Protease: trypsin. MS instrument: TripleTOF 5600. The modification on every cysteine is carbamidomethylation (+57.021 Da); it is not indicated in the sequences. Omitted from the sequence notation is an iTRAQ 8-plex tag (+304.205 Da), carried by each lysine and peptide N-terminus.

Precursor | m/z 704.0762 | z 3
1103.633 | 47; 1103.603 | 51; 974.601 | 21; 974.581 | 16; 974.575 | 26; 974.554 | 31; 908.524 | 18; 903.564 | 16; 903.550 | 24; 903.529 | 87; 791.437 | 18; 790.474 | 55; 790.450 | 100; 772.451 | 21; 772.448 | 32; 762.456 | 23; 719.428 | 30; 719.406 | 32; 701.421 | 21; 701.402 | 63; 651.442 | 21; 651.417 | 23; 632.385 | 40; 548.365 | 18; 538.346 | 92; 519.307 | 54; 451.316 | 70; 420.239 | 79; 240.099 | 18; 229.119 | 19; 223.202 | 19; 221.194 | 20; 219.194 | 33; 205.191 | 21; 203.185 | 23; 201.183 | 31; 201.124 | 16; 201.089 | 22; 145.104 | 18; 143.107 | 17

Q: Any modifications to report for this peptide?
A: The answer is no.

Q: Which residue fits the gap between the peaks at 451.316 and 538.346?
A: gap=87.030; residue=serine (S); residue mass=87.032

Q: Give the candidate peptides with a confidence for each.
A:
1. DVLSALAEVEQLSK: very high

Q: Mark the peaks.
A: 201.12 = int(LS) | 229.12 = int(EV) | 420.24 = b1 | 451.32 = y1 | 519.31 = b2 | 538.35 = y2 | 632.39 = b3 | 651.44 = y3 | 701.42 = b4-H2O | 719.43 = b4 | 762.46 = y4-NH3 | 772.45 = b5-H2O | 790.45 = b5 | 903.55 = b6 | 908.52 = y5 | 974.58 = b7 | 1103.63 = b8

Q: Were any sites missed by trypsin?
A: Count: 0.